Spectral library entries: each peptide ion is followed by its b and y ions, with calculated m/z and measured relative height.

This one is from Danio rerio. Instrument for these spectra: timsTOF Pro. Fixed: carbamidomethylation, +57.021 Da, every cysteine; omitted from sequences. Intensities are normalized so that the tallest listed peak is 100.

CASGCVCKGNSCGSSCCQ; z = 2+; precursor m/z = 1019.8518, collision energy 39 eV
307.1071 71 (y2)
319.1071 51 (b3)
376.1285 61 (b4)
467.1377 97 (y3)
554.1697 100 (y4)
635.2276 66 (b6)
641.2018 61 (y5)
698.2233 31 (y6)
795.2582 85 (b7)
858.2539 57 (y7)
945.2859 85 (y8)
980.3747 34 (b9)
1094.4176 15 (b10)
1116.3503 31 (y10)
1181.4496 38 (b11)
1244.4453 30 (y11)

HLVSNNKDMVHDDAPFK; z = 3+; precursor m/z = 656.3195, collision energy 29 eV
251.1503 24 (b2)
294.1812 42 (y2)
350.2187 41 (b3)
391.2340 21 (y3)
415.1956 40 (y7^2)
437.2507 14 (b4)
454.7329 62 (b8^2)
462.2711 64 (y4)
464.7298 25 (y8^2)
520.2531 54 (b9^2)
551.2936 40 (b5)
569.7873 51 (b10^2)
577.2980 57 (y5)
587.7635 64 (y10^2)
638.3168 50 (b11^2)
651.8110 9 (y11^2)
665.3365 22 (b6)
692.3250 41 (y6)
695.8303 65 (b12^2)
753.3437 26 (b13^2)
765.8539 45 (y13^2)
788.8622 42 (b14^2)
793.4315 42 (b7)
809.3699 64 (y14^2)
829.3839 26 (y7)
837.3887 46 (b15^2)
858.9041 70 (y15^2)
908.4584 9 (b8)
910.9229 24 (b16^2)
915.4462 100 (y16^2)
928.4523 16 (y8)
1059.4928 49 (y9)
1138.5674 9 (b10)
1174.5198 20 (y10)

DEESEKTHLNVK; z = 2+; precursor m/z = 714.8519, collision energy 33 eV
245.0768 80 (b2)
246.1812 60 (y2)
360.2242 100 (y3)
374.1194 76 (b3)
461.1514 31 (b4)
473.3082 77 (y4)
590.1940 53 (b5)
610.3671 52 (y5)
711.4148 81 (y6)
718.2890 15 (b6)
819.3367 39 (b7)
839.5098 35 (y7)
956.3956 31 (b8)
968.5524 31 (y8)
1055.5844 19 (y9)
1069.4796 10 (b9)
1183.5226 19 (b10)
1184.6270 8 (y10)

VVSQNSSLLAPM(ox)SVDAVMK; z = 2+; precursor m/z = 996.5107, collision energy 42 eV
199.1441 49 (b2)
278.1533 30 (y2)
377.2217 100 (y3)
414.2347 32 (b4)
448.2588 73 (y4)
528.2776 32 (b5)
563.2858 37 (y5)
615.3097 27 (b6)
662.3542 59 (y6)
702.3417 25 (b7)
749.3862 17 (y7)
815.4258 87 (b8)
928.5098 56 (b9)
993.4744 34 (y9)
999.5469 69 (b10)
1064.5115 14 (y10)
1177.5956 37 (y11)
1464.7437 28 (y14)

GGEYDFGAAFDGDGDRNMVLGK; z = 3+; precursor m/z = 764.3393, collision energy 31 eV
244.0928 51 (b3)
407.1561 43 (b4)
409.2393 62 (y7^2)
416.2867 45 (y4)
522.1830 29 (b5)
581.2877 69 (y11^2)
638.8011 58 (y12^2)
669.2515 55 (b6)
712.3354 67 (y13^2)
726.2729 40 (b7)
747.8539 57 (y14^2)
783.3725 32 (y15^2)
797.3101 34 (b8)
811.8832 82 (y16^2)
868.3472 23 (b9)
885.4174 68 (y17^2)
942.9309 62 (y18^2)
1015.4156 52 (b10)
1024.4625 100 (y19^2)
1104.5466 10 (y10)
1161.5681 90 (y11)
1276.5950 10 (y12)

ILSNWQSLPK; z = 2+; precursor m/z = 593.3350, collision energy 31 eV
227.1754 46 (b2)
244.1656 61 (y2)
357.2496 39 (y3)
428.2504 29 (b4)
444.2816 72 (y4)
572.3402 59 (y5)
742.3882 70 (b6)
758.4196 26 (y6)
829.4203 30 (b7)
872.4625 30 (y7)
959.4945 100 (y8)
1072.5786 26 (y9)

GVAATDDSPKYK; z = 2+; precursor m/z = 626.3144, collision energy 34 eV
228.1343 33 (b3)
299.1714 30 (b4)
310.1761 34 (y2)
400.2191 38 (b5)
438.2711 9 (y3)
535.3239 89 (y4)
622.3559 57 (y5)
630.2729 10 (b7)
737.3828 100 (y6)
852.4098 52 (y7)
942.4527 22 (b10)
953.4575 77 (y8)
1024.4945 36 (y9)
1095.5317 8 (y10)

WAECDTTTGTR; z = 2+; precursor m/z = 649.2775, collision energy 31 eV
258.1237 57 (b2)
276.1666 21 (y2)
333.1881 26 (y3)
387.1663 65 (b3)
434.2358 51 (y4)
535.2834 100 (y5)
547.1970 20 (b4)
636.3311 57 (y6)
662.2239 22 (b5)
751.3581 79 (y7)
763.2715 14 (b6)
911.3887 88 (y8)
1022.3884 16 (b9)
1040.4313 92 (y9)
1111.4684 21 (y10)

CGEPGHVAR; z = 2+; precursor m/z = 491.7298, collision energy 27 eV
218.0594 39 (b2)
246.1561 27 (y2)
345.2245 80 (y3)
347.1020 66 (b3)
444.1548 13 (b4)
482.2834 33 (y4)
539.3049 32 (y5)
636.3576 100 (y6)
638.2351 29 (b6)
737.3035 15 (b7)
765.4002 32 (y7)
808.3406 10 (b8)
822.4217 33 (y8)